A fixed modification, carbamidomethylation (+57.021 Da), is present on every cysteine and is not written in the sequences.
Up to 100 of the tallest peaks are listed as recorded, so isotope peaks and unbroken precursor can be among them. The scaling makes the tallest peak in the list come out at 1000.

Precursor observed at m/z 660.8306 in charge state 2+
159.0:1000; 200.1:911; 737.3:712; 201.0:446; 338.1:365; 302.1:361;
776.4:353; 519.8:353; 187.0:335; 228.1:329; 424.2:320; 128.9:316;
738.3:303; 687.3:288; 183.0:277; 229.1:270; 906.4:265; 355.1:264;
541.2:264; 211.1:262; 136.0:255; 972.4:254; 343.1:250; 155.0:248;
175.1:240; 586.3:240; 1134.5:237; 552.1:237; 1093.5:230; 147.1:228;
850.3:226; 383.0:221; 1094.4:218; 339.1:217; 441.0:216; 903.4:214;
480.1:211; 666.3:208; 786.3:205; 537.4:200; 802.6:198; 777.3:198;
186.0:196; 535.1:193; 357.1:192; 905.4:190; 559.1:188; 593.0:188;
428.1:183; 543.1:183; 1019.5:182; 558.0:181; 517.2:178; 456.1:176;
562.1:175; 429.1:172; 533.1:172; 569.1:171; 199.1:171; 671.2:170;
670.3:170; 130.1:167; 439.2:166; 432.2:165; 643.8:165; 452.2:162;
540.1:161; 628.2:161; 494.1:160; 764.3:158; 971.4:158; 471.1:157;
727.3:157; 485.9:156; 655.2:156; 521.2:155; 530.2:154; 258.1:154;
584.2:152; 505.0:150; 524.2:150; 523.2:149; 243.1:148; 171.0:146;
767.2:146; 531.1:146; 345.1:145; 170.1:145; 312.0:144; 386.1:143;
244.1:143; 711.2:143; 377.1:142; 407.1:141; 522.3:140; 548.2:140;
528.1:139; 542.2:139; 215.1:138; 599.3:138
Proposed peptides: {"NLDQIANQNYK": "99%"}
Mods: none
Backbone bonds with an ion: 8 of 10
Organism: Trichodesmium erythraeum
Measured neutral mass: 1319.647 Da
Order not fixed by the main ion series: N1-L2, N9-Y10
Peak annotations:
136.0	Imm-Y
147.1	y1
200.1	a2
211.1	b2-NH3
228.1	b2
343.1	b3
424.2	y3
471.1	b4
552.1	y4
584.2	b5
655.2	b6
666.3	y5
737.3	y6
738.3	y6 iso1
850.3	y7
1093.5	y9

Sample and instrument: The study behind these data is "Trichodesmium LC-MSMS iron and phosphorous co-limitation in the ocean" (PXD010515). The biological material was derived from Trichodesmium erythraeum IMS101. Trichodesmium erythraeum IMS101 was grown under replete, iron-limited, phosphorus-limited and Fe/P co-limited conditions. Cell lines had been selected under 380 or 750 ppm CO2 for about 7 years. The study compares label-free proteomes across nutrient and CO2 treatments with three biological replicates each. The proteins underwent trypsin digestion. The peptides were measured on Orbitrap Fusion. Fragments were measured at unit resolution, so match them within 0.5 m/z.